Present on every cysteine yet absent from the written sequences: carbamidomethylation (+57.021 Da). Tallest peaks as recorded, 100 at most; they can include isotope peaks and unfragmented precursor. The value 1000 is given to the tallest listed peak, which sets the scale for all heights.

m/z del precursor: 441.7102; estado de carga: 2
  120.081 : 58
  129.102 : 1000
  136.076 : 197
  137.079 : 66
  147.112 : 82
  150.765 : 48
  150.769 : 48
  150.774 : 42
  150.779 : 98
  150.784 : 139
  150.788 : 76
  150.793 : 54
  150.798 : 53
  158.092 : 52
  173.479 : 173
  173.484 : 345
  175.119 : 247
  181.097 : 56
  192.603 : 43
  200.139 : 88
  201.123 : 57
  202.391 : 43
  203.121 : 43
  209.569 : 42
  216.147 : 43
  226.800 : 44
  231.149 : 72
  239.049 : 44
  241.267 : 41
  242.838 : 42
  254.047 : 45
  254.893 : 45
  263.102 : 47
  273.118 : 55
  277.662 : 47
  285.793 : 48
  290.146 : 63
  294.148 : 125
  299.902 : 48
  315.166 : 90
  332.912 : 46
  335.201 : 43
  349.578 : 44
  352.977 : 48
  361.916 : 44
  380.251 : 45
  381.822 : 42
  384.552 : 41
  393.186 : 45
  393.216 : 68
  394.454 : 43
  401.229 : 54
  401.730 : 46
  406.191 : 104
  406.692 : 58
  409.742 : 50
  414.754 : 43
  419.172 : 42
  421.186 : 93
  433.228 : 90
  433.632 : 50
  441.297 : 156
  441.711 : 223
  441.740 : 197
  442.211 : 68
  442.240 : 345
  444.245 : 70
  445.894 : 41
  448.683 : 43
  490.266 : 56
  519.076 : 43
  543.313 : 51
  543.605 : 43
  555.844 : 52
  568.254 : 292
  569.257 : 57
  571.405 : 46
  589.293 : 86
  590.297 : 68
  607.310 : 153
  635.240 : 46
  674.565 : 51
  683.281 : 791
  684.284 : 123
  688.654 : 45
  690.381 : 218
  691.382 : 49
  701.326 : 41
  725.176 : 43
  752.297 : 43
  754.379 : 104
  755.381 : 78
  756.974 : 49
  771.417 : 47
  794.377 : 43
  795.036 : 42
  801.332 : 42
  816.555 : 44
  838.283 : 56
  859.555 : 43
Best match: AKDFMDR
Est. probability: 99%
Mods: none; Theoretical neutral mass: 881.4065 Da; Matched intensity: 27%; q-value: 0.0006; Order not shown by the fragments: none
Labelled peaks:
ion	m/z
imm F	120.081
y1-NH3	158.092
y1	175.119
b2	200.139
y2-NH3	273.118
y2	290.146
b3	315.166
y6^2	406.191
y6^2 iso1	406.692
y3	421.186
precursor^2	441.711
precursor^2 iso1	442.211
y4	568.254
y4 iso1	569.257
y5	683.281
y5 iso1	684.284
Probable second peptide in the scan: KFVDVM[+15.9949]K/2 at m/z 441.74, with y1 147.112, y2 294.148, y3 393.216, b4 490.266, y5 607.310, y6 754.379

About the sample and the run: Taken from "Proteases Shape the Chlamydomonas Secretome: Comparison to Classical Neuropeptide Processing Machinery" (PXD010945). This one is from Chlamydomonas reinhardtii. Soluble mating secretome separated by SDS-PAGE, gel slices in-gel digested with trypsin; nanoUPLC C18 reversed-phase, 3-35% acetonitrile gradient, Orbitrap Fusion DDA; Mascot search. Recorded for this sample: material: soluble secretome of mating gametes; extract: SDS-PAGE gel slice, tryptic digest. Digestion enzyme: trypsin. MS2 spectra: HCD, acquired on Orbitrap Fusion.